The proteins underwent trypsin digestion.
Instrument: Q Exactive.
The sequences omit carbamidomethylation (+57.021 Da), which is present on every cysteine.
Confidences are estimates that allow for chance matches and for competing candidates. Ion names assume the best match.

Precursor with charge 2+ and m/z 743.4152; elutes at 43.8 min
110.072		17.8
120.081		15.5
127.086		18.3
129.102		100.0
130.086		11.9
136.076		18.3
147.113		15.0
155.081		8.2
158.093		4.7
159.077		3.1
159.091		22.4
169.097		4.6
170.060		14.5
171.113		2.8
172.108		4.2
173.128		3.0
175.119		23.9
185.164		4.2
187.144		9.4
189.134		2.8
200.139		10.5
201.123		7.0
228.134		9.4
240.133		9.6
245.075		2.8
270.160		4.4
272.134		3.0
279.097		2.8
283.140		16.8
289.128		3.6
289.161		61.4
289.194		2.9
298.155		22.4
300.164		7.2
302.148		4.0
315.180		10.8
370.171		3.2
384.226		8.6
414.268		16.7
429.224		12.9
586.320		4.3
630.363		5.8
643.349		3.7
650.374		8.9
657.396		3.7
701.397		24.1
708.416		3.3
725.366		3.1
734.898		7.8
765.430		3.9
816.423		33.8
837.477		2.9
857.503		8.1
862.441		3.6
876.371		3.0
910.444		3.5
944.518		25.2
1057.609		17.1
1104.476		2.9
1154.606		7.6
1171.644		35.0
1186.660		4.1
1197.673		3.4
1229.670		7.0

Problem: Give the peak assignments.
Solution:
175.119: y1 +R
289.161: y2 +N
630.363: y5 +LID
701.397: y6 +A
816.423: y7 +D
944.518: y8 +K
1057.609: y9 +L
1171.644: y10 +N
586.320: y10²⁺
650.374: y11²⁺ +K
315.180: b2 +WK
429.224: b3 +N
1197.673: b10
158.093: y1-NH3
272.134: y2-NH3
1154.606: y10-NH3
298.155: b2-NH3
734.898: p-NH3²⁺
200.139: internal NL-CO
228.134: internal NL
159.091: immonium W

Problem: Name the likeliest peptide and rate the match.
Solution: WKNLKDALIDNR, probability 99%

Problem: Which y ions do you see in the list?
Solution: y1, y2, y5, y6, y7, y8, y9, y10 and y11.